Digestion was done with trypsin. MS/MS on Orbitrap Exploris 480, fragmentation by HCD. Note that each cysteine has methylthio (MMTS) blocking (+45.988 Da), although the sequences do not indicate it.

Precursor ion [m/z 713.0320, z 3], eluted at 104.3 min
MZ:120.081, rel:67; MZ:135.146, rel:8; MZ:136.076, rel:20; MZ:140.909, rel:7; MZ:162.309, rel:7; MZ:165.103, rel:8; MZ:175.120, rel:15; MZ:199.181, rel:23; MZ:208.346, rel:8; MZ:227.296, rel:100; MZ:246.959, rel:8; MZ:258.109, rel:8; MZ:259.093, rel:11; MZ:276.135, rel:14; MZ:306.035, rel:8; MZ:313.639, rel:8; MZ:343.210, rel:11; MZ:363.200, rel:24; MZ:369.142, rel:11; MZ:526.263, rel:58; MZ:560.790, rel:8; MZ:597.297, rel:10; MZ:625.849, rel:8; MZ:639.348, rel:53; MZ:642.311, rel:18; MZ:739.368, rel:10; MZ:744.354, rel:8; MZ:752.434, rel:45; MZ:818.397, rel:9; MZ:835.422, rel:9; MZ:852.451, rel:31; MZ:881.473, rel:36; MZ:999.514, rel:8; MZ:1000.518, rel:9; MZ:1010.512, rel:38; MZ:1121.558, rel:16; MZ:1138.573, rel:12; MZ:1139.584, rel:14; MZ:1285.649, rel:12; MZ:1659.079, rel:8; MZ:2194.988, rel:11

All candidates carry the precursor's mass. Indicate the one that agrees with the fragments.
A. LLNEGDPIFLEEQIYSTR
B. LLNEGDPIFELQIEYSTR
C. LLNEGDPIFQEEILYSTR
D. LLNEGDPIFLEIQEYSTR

C fits best. The counts of b and y ions that match are 10 for A, 9 for B, 13 for C and 9 for D.

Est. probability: 0.99
Interpreted peaks: imm F (120.08); imm Y (136.08); y1 (175.12); a2 (199.18); int QE (258.11); int EE (259.09); int FQ (276.14); y3 (363.20); y4 (526.26); y9-H2O²⁺ (560.79); y5 (639.35); b6 (642.31); b7 (739.37); int PIFQEE (744.35); y6 (752.43); b8-NH3 (835.42); b8 (852.45); y7 (881.47); b9 (999.51); b9 13C (1000.52); y8 (1010.51); y9-NH3 (1121.56); y9 (1138.57); y9 13C (1139.58); y10 (1285.65)